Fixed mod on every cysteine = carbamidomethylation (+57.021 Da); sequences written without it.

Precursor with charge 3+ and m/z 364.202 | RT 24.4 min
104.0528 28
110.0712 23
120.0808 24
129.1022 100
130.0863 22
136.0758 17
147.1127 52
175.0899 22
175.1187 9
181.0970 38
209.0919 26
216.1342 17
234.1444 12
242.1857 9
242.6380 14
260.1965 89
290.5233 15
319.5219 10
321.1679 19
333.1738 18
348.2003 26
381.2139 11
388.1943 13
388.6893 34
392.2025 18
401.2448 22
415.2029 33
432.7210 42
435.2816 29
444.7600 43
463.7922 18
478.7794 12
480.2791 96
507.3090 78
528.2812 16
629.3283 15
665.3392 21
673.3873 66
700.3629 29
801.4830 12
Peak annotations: imm M 104.0528; y1-H2O 129.1022; y1-NH3 130.0863; y1 147.1127; a2 175.0899; y2-H2O 242.1857; y2 260.1965; y7(2+) 401.2448; y8(2+) 444.7600; y9(2+) 480.2791; y6 673.3873; y7 801.4830
Possible sequences:
1. MASKGLQDLK (very high, 99%)
Chemical formula: C46H83N13O15S
Theoretical neutral mass: 1089.5852 Da
Matched intensity: 47%
Precursor neutral mass: 1089.584 Da
Order not fixed by the main ion series: G5-D8

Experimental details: Experimental condition: run type: standard. The data were collected using HCD fragmentation. Source: synthetic peptides.